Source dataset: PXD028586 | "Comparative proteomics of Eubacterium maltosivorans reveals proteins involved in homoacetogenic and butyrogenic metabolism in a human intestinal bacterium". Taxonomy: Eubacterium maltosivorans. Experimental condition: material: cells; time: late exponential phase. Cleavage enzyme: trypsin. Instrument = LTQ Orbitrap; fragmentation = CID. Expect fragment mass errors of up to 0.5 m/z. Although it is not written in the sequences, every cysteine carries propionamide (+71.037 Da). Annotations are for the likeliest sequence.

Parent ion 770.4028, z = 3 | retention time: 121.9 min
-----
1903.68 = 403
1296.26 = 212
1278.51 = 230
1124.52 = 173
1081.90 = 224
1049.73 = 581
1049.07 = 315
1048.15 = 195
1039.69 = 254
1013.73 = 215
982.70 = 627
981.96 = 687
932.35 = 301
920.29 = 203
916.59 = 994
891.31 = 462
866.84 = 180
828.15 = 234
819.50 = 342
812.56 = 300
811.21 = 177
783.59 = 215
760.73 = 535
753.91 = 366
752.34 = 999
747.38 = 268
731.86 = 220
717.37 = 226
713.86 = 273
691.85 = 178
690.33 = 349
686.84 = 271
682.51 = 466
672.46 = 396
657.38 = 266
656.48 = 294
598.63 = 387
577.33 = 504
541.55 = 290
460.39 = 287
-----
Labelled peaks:
y5	577.33
y6	690.33
y7	819.50
y11 2+	686.84
y17 2+	1013.73
y18 2+	1049.07
b6	656.48
b15 2+	866.84
b16 2+	916.59
b17 2+	981.96
b18 2+	1039.69
y4-H2O	460.39
Peptide matches:
* VIAQDEKPGLYLYELVMDGR: confident
Modifications: none; Formula: C104H165N25O32S; Error: +4.0 ppm; Bonds covered: 10 of 19; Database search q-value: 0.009; Protein: DUF1015 domain-containing protein (CPZ25_016595, A0A4P9CDU8); Protein positions: 81-100; Order not shown by the fragments: V1-I2, Q4-E6, K7-G9, L10-Y13, G19-R20